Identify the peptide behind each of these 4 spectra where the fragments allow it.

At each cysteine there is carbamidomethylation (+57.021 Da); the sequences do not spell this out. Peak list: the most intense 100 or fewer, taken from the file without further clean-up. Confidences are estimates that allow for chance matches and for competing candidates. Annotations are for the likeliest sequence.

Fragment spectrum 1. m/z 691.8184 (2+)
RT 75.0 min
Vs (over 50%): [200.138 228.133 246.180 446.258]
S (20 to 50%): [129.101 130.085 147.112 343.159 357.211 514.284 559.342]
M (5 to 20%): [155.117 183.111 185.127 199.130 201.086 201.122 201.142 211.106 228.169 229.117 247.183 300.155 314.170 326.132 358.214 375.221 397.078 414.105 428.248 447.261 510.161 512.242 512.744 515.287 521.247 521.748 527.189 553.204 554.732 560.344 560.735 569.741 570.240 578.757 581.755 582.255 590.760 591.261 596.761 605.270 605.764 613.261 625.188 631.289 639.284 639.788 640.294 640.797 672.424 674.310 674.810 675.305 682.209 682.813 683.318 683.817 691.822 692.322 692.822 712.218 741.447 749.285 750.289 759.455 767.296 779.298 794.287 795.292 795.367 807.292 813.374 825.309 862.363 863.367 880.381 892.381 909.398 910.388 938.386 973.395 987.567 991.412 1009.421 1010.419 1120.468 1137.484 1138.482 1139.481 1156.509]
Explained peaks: 129.101 [y1-H2O], 130.085 [y1-NH3], 147.112 [y1], 183.111 [SI-H2O internal], 185.127 [IA internal], 200.138 [a2], 201.086 [AE internal], 201.122 [SI internal], 201.142 [a2 13C], 211.106 [b2-NH3], 228.133 [b2], 228.169 [y2-H2O], 229.117 [LD internal], 246.180 [y2], 247.183 [y2 13C], 300.155 [AEV internal], 314.170 [IAE internal], 326.132 [b3-NH3], 343.159 [b3], 357.211 [y3-H2O], 358.214 [y3-H2O 13C], 375.221 [y3], 428.248 [y4-H2O], 446.258 [y4], 447.261 [y4 13C], 559.342 [y5], 560.344 [y5 13C], 569.741 [y10-NH3++], 672.424 [y6], 682.813 [p-H2O++], 691.822 [p++], 741.447 [y7-H2O], 759.455 [y7], 1137.484 [y10-H2O], 1138.482 [y10-NH3], 1139.481 [y10-NH3 13C]
Best candidate: NLDLDSIIAEVK, carrying an iron(III) ion in place of three protons (+52.911 Da) at an undetermined site [90%]
Neutral mass: 1381.622 Da

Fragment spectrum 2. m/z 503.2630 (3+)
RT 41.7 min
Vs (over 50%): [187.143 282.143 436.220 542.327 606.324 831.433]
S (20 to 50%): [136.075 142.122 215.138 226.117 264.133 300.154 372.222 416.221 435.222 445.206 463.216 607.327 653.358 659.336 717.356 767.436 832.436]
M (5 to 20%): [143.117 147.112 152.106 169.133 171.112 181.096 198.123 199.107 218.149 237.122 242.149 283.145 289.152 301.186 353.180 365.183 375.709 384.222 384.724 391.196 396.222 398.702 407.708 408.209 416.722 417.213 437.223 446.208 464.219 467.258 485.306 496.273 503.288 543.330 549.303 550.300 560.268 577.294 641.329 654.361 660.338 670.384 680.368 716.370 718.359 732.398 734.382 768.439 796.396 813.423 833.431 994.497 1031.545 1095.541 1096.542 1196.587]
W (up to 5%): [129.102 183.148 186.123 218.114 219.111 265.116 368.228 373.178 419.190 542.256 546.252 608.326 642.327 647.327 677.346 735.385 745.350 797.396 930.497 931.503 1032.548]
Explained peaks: 129.102 [y1-H2O], 136.075 [Y immonium], 143.117 [GL-CO internal], 147.112 [y1], 171.112 [GL internal], 181.096 [TP-H2O internal], 187.143 [a2], 198.123 [PQ-CO internal], 199.107 [TP internal], 215.138 [b2], 218.149 [y2], 226.117 [PQ internal], 237.122 [TY-CO internal], 242.149 [GLA internal], 265.116 [TY internal], 282.143 [TPT-H2O internal], 283.145 [TPT-H2O internal 13C], 300.154 [TPT internal], 301.186 [y3-CH4SO], 365.183 [y3], 372.222 [y4-CH4SO], 384.222 [y8-CH4SO++], 384.724 [y8-CH4SO++ 13C], 396.222 [PQGL internal], 407.708 [y8-NH3++], 408.209 [y8-NH3++ 13C], 416.221 [y8++], 416.722 [y8++ 13C], 419.190 [y4-NH3], 436.220 [y4], 437.223 [y4 13C], 463.216 [PTTY internal], 464.219 [PTTY internal 13C], 467.258 [PQGLA internal], 485.306 [y5-CH4SO], 496.273 [b5-H2O], 542.327 [y6-CH4SO], 543.330 [y6-CH4SO 13C], 549.303 [y5], 560.268 [PTTYP internal], 606.324 [y6], 607.327 [y6 13C], 608.326 [y6 13C2], 647.327 [y12++], 659.336 [b6-H2O], 660.338 [b6-H2O 13C], 670.384 [y7-CH4SO], 677.346 [b6], 717.356 [y7-NH3], 718.359 [y7-NH3 13C], 734.382 [y7], 735.385 [y7 13C], 767.436 [y8-CH4SO], 768.439 [y8-CH4SO 13C], 831.433 [y8], 832.436 [y8 13C], 930.497 [y9-CH4SO], 931.503 [y9-CH4SO 13C], 994.497 [y9], 1031.545 [y10-CH4SO], 1032.548 [y10-CH4SO 13C], 1095.541 [y10], 1096.542 [y10 13C], 1196.587 [y11]
Best candidate: LTPTTYPQGLAM(ox)AK [75%]
Neutral mass: 1506.767 Da

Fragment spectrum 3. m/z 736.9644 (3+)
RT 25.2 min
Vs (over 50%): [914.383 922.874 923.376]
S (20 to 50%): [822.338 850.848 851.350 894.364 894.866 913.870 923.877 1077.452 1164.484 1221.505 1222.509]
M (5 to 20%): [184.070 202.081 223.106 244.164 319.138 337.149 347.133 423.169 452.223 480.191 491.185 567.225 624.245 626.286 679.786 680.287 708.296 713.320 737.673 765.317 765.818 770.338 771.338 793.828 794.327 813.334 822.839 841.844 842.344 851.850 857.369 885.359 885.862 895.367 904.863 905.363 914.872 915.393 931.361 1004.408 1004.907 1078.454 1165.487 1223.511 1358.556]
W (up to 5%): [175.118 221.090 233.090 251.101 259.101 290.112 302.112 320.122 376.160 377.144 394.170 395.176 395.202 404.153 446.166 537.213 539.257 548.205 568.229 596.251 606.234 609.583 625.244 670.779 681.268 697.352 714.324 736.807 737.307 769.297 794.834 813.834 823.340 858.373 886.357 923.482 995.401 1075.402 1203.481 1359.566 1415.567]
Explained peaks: 175.118 [y1], 184.070 [b3-H2O], 202.081 [b3], 221.090 [YG internal], 223.106 [SY-CO internal], 233.090 [SY-H2O internal], 251.101 [SY internal], 259.101 [GSGG internal], 347.133 [b4-H2O], 395.202 [y3], 404.153 [b5-H2O], 452.223 [y4], 491.185 [b6-H2O], 539.257 [y5], 548.205 [b7-H2O], 626.286 [y6], 670.779 [y14-H2O++], 679.786 [y14++], 680.287 [y14++ 13C], 708.296 [y15++], 713.320 [y7], 714.324 [y7 13C], 765.317 [y17++], 765.818 [y17++ 13C], 770.338 [y8], 771.338 [y8 13C], 793.828 [y18++], 794.327 [y18++ 13C], 794.834 [y18++ 13C2], 813.334 [y19-H2O++], 813.834 [y19-H2O++ 13C], 822.338 [y19++], 822.839 [y19++ 13C], 823.340 [y19++ 13C2], 841.844 [y20-H2O++], 842.344 [y20-H2O++ 13C], 850.848 [y20++], 851.350 [y20++ 13C], 851.850 [y20++ 13C2], 857.369 [y9], 858.373 [y9 13C], 885.359 [y21-H2O++], 885.862 [y21-H2O++ 13C], 886.357 [y21-H2O++ 13C2], 894.364 [y21++], 894.866 [y21++ 13C], 895.367 [y21++ 13C2], 913.870 [y22-H2O++], 914.383 [y10], 915.393 [y10 13C], 922.874 [y22++], 923.376 [y22++ 13C], 923.877 [y22++ 13C2], 995.401 [y23-H2O++], 1004.408 [y23++], 1004.907 [y23++ 13C], 1077.452 [y11], 1078.454 [y11 13C], 1164.484 [y12], 1165.487 [y12 13C], 1221.505 [y13], 1222.509 [y13 13C], 1223.511 [y13 13C2], 1358.556 [y14], 1359.566 [y14 13C]
Best candidate: GGSYGSGGGGGGHGSYGSGSSSGGYR [99%]
Modifications: none
Calculated monoisotopic mass: 2207.8853 Da
Matched intensity: 84%
Protein's organism: Homo sapiens
Neutral mass: 2207.871 Da

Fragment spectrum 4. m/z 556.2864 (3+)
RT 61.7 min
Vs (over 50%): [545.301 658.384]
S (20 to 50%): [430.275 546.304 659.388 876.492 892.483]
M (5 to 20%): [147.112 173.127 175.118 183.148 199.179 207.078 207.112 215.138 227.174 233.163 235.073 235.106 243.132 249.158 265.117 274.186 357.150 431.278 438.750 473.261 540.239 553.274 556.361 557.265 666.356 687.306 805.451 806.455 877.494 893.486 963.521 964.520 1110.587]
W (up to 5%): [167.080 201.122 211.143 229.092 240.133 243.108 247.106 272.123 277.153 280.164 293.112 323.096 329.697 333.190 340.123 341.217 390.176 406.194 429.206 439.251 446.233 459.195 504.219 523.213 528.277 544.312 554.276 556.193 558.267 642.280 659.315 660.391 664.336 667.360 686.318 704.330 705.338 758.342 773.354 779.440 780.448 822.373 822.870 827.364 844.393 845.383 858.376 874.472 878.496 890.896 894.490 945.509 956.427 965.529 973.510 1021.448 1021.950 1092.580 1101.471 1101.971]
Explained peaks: 173.127 [a2], 175.118 [y1], 201.122 [b2], 207.112 [SF-CO internal], 229.092 [NN internal], 235.106 [SF internal], 243.108 [NQ internal], 272.123 [DK(fo) internal], 274.186 [y2], 329.697 [y5++], 357.150 [NNQ internal], 390.176 [NQF internal], 429.206 [b4], 430.275 [y3], 431.278 [y3 13C], 473.261 [y8-H2O++], 504.219 [NNQF internal], 528.277 [y4-NH3], 540.239 [b5-NH3], 545.301 [y4], 546.304 [y4 13C], 658.384 [y5], 659.388 [y5 13C], 660.391 [y5 13C2], 686.318 [b6-H2O], 687.306 [b6-NH3], 704.330 [b6], 705.338 [b6 13C], 758.342 [b7-NH3], 805.451 [y6], 806.455 [y6 13C], 844.393 [b8-H2O], 874.472 [y7-H2O], 892.483 [y7], 893.486 [y7 13C], 894.490 [y7 13C2], 945.509 [y8-H2O], 963.521 [y8], 964.520 [y8 13C], 965.529 [y8 13C2], 1092.580 [y9-H2O], 1110.587 [y9]
Best candidate: SLNNQFASFIDK(fo)VR [90%]
Modifications: formylation on K12
Calculated monoisotopic mass: 1665.8475 Da
Matched intensity: 60%
Neutral mass: 1665.837 Da

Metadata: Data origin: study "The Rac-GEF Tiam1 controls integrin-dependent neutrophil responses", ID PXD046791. Species of origin: Mus musculus. Sample conditions: material: neutrophils; treatment: fMLP; bait GST-Rac1-G15A; extract: GST-Rac1-G15A pull-down, high-pH reversed-phase fractions. Cleaved with trypsin. Spectra were acquired by HCD fragmentation; the instrument was Orbitrap Fusion Lumos.